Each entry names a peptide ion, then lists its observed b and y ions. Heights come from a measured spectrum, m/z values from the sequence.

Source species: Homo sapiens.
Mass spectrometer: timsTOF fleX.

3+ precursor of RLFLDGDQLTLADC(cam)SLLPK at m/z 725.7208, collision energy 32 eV
470.334;362 [y4+]
530.345;746 [b4+]
580.309;263 [b10++]
645.372;538 [b5+]
832.423;549 [y7+]
903.460;702 [y8+]
945.479;999 [b8+]
1016.544;274 [y9+]
1117.592;252 [y10+]
1159.611;373 [b10+]
1343.732;505 [b12+]

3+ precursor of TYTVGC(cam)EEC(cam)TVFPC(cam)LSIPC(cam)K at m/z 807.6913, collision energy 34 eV
265.118;355 [b2+]
307.143;333 [y2+]
404.196;999 [y3+]
465.234;497 [b4+]
487.744;557 [y8++]
517.280;360 [y4+]
522.256;268 [b5+]
561.278;688 [y9++]
604.312;355 [y5+]
661.336;279 [y11++]
682.286;180 [b6+]
717.396;279 [y6+]
741.351;399 [y12++]
811.329;262 [b7+]
877.427;311 [y7+]
940.372;279 [b8+]
974.480;966 [y8+]
978.920;339 [y16++]
1100.402;158 [b9+]
1121.548;180 [y9+]
1201.450;142 [b10+]
1220.617;49 [y10+]
1300.518;279 [b11+]
1321.664;202 [y11+]
1447.587;229 [b12+]
1481.695;218 [y12+]

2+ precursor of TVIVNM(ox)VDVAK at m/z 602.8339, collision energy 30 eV
314.207;345 [b3+]
413.276;563 [b4+]
531.314;726 [y5+]
792.392;599 [y7+]
891.460;999 [y8+]
1004.544;908 [y9+]